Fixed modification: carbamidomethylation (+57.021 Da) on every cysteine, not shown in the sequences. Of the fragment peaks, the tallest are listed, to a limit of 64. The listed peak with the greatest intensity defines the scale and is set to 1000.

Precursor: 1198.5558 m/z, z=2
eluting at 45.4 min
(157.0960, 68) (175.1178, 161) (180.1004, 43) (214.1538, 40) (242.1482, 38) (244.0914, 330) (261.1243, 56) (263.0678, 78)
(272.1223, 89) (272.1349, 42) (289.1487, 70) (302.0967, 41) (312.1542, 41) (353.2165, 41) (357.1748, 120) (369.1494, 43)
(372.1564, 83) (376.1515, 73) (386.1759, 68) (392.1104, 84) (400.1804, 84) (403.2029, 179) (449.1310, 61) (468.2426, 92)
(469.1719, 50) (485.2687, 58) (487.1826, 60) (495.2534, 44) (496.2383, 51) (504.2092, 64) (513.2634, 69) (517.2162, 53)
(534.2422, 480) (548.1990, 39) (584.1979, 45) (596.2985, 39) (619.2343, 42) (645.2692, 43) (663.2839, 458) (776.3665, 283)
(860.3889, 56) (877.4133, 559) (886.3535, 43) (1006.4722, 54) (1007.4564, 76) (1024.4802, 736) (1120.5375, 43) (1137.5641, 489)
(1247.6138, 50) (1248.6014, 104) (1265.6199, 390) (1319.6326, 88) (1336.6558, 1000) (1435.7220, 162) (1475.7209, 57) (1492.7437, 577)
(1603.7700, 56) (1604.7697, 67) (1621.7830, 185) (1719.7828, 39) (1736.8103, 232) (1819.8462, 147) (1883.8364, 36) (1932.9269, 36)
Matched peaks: 1336.66 y11, 1024.48 y8, 1492.74 y13, 877.41 y7, 1137.56 y9, 534.24 y4, 663.28 y5, 1265.62 y10, 244.09 int. DQ, 776.37 y6, 1736.81 y15, 1621.78 y14, 403.20 y3, 1435.72 y12, 175.12 y1, 1819.85 y16-CH4SO, 357.17 int. DQL, 1248.60 y10-NH3, 272.12 b3, 1319.63 y11-NH3, 392.11 int. M[Oxidation]DE, 400.18 b4, 263.07 int. M[Oxidation]D, 1007.46 y8-NH3, 376.15 int. LM[Oxidation]D, 513.26 b5, 157.10 b2, 386.18 y3-NH3, 1604.77 y14-NH3, 504.21 int. DQLM[Oxidation], 449.13 int. M[Oxidation]DEG, 485.27 a5, 1475.72 y13-NH3, 261.12 int. LM[Oxidation], 860.39 y7-NH3, 1603.77 y14-H2O, 1006.47 y8-H2O, 517.22 y4-NH3, 496.24 b5-NH3, 1247.61 y10-H2O, 495.25 b5-H2O, 645.27 y5-H2O, 886.35 b8-H2O, 1120.54 y9-NH3, 272.13 y2-NH3, 302.10 int. DEG, 214.15 int. QL-CO, 596.30 b6-CH4SO, 1719.78 y15-NH3, 242.15 int. QL, 1883.84 y16, 1932.93 y17-CH4SO
What it could be:
#1 GVDQLM[Oxidation]DEGVAQLFTLEMNNR, confident
PTMs: oxidation on M6; Precursor mass error: -7.4 ppm; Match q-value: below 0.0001; Protein match: Peptide chain release factor 3 (prfC, A5FIJ7); Location: 413-433; Order taken from the database: G1-V2

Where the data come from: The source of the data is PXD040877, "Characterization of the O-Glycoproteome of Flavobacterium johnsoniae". The sample material stems from Flavobacterium johnsoniae UW101. Sample conditions: strain: UW101; material: soluble fraction; extract: SDS-PAGE gel bands, trypsin digest. Digested with trypsin. Acquisition was done on Orbitrap Fusion Lumos.